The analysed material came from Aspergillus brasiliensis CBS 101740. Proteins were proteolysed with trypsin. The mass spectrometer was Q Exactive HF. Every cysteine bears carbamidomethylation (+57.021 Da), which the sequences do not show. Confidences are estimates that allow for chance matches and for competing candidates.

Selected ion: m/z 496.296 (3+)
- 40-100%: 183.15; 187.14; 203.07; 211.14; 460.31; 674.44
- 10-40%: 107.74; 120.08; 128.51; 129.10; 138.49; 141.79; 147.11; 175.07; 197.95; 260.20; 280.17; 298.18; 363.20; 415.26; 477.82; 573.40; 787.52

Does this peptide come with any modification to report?
No, none to report.

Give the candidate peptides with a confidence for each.
SDVPISTLTLSILK
Conf.: almost certain
Could also be: none

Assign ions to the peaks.
183.15 -> PI-CO internal | 674.44 -> y6 | 460.31 -> y4 | 203.07 -> b2 | 187.14 -> y3²⁺ | 211.14 -> PI internal | 787.52 -> y7 | 147.11 -> y1 | 573.40 -> y5 | 260.20 -> y2 | 280.17 -> PIS-H2O internal | 129.10 -> y1-H2O | 298.18 -> PIS internal | 175.07 -> a2 | 415.26 -> ISTL internal

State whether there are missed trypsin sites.
Zero.

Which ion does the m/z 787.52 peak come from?
m/z 787.52 is due to y7, that is, the last 7 residues (LTLSILK), charge 1+.

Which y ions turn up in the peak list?
y1, y2, y3, y4, y5, y6 and y7.